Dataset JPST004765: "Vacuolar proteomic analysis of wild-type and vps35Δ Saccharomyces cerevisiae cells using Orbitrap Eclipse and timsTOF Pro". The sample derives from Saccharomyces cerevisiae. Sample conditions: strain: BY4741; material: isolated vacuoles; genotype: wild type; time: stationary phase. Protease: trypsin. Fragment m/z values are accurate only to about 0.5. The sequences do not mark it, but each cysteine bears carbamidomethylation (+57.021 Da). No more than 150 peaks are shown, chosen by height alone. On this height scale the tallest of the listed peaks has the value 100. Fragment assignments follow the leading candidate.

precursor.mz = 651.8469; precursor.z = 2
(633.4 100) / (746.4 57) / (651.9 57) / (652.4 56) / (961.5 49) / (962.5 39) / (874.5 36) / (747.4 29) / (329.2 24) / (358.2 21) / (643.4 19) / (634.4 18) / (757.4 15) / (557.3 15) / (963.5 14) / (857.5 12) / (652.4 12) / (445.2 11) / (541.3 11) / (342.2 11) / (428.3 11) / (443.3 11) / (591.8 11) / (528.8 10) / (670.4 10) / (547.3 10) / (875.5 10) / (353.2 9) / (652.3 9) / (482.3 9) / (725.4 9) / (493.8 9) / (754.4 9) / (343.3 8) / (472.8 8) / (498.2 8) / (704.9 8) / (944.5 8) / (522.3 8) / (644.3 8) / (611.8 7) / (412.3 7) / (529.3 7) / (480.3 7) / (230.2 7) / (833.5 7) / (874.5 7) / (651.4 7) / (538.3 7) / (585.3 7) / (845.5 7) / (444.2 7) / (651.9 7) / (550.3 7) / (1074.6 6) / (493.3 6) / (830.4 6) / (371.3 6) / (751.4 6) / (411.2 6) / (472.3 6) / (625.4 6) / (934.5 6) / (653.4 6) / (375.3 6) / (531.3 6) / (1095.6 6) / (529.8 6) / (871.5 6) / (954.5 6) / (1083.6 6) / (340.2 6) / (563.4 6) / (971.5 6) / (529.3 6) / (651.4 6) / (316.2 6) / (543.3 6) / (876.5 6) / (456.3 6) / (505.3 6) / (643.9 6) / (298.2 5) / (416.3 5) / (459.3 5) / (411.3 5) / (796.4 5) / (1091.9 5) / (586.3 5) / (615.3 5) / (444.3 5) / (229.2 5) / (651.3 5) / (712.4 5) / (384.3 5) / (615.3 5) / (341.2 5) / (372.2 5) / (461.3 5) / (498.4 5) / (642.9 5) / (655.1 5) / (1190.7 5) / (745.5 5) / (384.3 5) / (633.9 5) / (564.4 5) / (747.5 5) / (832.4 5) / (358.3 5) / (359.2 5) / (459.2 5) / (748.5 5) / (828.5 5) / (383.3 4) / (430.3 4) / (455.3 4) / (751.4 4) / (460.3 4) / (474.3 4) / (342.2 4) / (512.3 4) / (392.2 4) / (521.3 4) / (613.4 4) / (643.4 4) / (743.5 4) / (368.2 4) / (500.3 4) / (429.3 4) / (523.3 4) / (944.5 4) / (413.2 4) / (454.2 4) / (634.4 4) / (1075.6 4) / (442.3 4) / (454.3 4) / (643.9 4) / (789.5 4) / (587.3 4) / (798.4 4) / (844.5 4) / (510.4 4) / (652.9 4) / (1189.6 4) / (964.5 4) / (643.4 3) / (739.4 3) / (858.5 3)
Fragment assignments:
ion	m/z
b2	229.2
y3-H2O	340.2
b3	342.2
y3	358.2
b4-H2O	411.2
y4-NH3	442.3
y4	459.3
y10-H2O²⁺	528.8
b5	557.3
y6-H2O	615.3
y6	633.4
b6	670.4
b7-H2O	739.4
y7	746.4
y7 iso1	747.4
b7	757.4
b8	844.5
y8-NH3	857.5
y8-NH3 iso1	858.5
y8	874.5
y8 iso1	875.5
y9-NH3	944.5
y9	961.5
y10	1074.6
y10 iso1	1075.6
y11	1189.6
Ranked matches:
  IDLSQLSSTPNK | confident
Intensity explained: 33%
Cleavages seen: 9 of 11
Protein's organism: Saccharomyces cerevisiae
Observed mass: 1301.679 Da